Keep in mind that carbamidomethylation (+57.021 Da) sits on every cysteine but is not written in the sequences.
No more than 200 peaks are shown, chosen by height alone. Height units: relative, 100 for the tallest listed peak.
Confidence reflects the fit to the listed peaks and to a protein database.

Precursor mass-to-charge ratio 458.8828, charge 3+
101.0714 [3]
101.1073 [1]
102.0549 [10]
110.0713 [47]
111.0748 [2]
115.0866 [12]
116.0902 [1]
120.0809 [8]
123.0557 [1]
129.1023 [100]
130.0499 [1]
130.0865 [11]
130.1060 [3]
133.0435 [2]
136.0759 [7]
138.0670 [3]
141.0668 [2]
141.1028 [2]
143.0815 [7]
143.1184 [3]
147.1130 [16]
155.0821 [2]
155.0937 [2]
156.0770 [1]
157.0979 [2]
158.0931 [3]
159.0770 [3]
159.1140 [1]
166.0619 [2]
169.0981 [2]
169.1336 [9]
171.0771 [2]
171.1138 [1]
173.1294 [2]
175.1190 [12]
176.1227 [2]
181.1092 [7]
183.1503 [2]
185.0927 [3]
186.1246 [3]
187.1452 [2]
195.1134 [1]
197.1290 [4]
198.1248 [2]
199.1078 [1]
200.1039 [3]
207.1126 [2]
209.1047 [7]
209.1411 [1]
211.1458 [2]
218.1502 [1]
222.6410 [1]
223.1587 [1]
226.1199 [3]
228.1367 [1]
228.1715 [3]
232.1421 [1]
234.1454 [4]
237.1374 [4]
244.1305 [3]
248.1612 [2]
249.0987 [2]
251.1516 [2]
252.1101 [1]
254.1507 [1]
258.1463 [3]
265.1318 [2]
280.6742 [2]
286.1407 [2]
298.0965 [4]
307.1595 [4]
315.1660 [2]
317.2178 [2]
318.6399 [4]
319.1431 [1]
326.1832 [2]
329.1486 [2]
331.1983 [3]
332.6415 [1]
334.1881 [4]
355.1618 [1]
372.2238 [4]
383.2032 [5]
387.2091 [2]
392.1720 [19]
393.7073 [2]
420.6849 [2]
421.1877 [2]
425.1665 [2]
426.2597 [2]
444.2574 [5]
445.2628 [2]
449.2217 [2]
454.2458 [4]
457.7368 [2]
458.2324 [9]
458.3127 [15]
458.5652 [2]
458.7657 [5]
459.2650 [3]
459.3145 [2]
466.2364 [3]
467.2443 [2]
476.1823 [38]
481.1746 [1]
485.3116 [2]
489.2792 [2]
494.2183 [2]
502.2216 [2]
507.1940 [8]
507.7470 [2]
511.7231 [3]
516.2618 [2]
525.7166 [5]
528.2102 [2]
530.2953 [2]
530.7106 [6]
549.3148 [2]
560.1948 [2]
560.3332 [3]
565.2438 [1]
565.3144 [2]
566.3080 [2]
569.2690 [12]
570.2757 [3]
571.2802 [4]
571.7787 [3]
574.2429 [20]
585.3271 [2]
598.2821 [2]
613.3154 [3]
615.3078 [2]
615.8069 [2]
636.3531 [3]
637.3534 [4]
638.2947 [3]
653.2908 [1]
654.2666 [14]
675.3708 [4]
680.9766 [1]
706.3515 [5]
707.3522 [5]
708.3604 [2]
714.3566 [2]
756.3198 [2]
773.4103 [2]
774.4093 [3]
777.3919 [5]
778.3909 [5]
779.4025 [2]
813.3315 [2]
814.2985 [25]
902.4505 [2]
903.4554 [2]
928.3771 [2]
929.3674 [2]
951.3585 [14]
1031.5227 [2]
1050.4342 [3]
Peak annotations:
101.11: imm. K
110.07: imm. H
111.07: imm. H iso1
120.08: imm. F
133.04: imm. C(cam)
158.09: y1-NH3
175.12: y1
176.12: y1 iso1
211.15: b2-NH3
228.17: b2
232.14: y2
334.19: int(PVH)
392.17: y3
476.18: y7 2+
494.22: int(PVHC)
507.19: y4
525.72: y8 2+
560.19: int(HCFN(deam))
574.24: y9 2+
638.29: y10 2+
654.27: y5
756.32: int(PVHCFN(deam))
814.30: y6
951.36: y7
1050.43: y8
Match: VKPVHCFN(deam)CGR 0.99
Modifications: deamidation on N8
Chemical formula: C58H91N19O16S2
Theoretical neutral mass: 1373.6333 Da
Share of listed intensity explained: 32%
Bond coverage: 10 of 10
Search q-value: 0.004
Neutral mass: 1373.627 Da
Order not shown by the fragments: none

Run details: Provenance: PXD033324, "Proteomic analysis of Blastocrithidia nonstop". Conditions of this sample: organism: Blastocrithidia nonstop; strain: p57; material: cells; extract: tryptic peptides (FASP). Proteolysis was carried out with trypsin. Measured on LTQ Orbitrap Elite (HCD).